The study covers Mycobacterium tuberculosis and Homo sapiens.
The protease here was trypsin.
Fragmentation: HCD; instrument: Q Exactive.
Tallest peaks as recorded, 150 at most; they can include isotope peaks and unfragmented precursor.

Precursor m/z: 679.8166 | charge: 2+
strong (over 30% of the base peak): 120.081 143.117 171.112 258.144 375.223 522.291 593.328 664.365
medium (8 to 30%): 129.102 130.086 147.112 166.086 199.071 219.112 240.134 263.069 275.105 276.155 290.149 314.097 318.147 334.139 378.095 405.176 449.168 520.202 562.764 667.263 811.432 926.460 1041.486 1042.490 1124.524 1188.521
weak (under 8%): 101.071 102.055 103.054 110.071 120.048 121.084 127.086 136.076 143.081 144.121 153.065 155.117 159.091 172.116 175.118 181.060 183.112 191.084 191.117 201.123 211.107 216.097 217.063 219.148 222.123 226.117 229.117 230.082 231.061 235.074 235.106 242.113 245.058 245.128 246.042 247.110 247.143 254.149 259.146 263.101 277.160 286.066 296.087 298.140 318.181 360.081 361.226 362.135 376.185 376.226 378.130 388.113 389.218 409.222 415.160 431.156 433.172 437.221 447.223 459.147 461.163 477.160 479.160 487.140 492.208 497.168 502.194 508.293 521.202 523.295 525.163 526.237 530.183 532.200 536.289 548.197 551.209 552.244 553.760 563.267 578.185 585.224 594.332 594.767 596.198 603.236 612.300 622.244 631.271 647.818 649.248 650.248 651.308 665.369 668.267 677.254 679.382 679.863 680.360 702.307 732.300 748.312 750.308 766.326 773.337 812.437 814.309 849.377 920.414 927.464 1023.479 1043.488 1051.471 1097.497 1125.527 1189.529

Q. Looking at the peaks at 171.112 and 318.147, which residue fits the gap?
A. The spacing of 147.035 matches methionine (M) with oxidation, whose residue mass is 147.035.

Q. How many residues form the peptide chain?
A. 12 residues long.

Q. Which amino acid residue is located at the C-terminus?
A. Lysine (K)

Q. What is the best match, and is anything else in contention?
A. AVM(+15.99)DDFAAFVEK, probability 0.99

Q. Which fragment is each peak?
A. 102.055 (imm. E), 120.081 (imm. F), 121.084 (imm. F isotope), 129.102 (y1-18), 130.086 (y1-17), 143.081 (int(AA)), 143.117 (a2), 144.121 (a2 isotope), 147.112 (y1), 171.112 (b2), 172.116 (b2 isotope), 191.117 (int(FA-28)), 201.123 (int(VE-28)), 211.107 (int(VE-18)), 219.112 (int(FA)), 219.148 (int(FV-28)), 229.117 (int(VE)), 231.061 (int(DD)), 235.074 (int(M(+15.99)D-28)), 235.106 (int(DF-28)), 247.110 (int(VM(+15.99))), 247.143 (int(FV)), 254.149 (b3-64), 258.144 (y2-18), 259.146 (y2-18 isotope), 263.069 (int(M(+15.99)D)), 263.101 (int(DF)), 276.155 (y2), 277.160 (y2 isotope), 290.149 (a3), 318.147 (b3), 318.181 (int(AFV)), 334.139 (int(DFA)), 362.135 (int(VM(+15.99)D)), 375.223 (y3), 376.185 (int(FVE)), 376.226 (y3 isotope), 378.095 (int(M(+15.99)DD)), 378.130 (int(DDF)), 389.218 (int(AAFV)), 405.176 (a4), 415.160 (b4-18), 433.172 (b4), 447.223 (int(AFVE)), 449.168 (int(DDFA)), 477.160 (int(VM(+15.99)DD)), 520.202 (a5), 521.202 (a5 isotope), 522.291 (y4), 523.295 (y4 isotope), 525.163 (int(M(+15.99)DDF)), 548.197 (b5), 562.764 (y10-64^2), 563.267 (y10-64^2 isotope), 593.328 (y5), 594.332 (y5 isotope), 594.767 (y10^2), 631.271 (b6-64), 647.818 (precursor-64^2), 664.365 (y6), 665.369 (y6 isotope), 677.254 (b6-18), 702.307 (b7-64), 811.432 (y7), 812.437 (y7 isotope), 920.414 (b9-64), 926.460 (y8), 927.464 (y8 isotope), 1023.479 (y9-18), 1041.486 (y9), 1042.490 (y9 isotope), 1043.488 (y9 2nd isotope), 1124.524 (y10-64), 1125.527 (y10-64 isotope), 1188.521 (y10), 1189.529 (y10 isotope)

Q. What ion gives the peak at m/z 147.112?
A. m/z 147.112 represents y1, namely the last residue (K), charge 1+.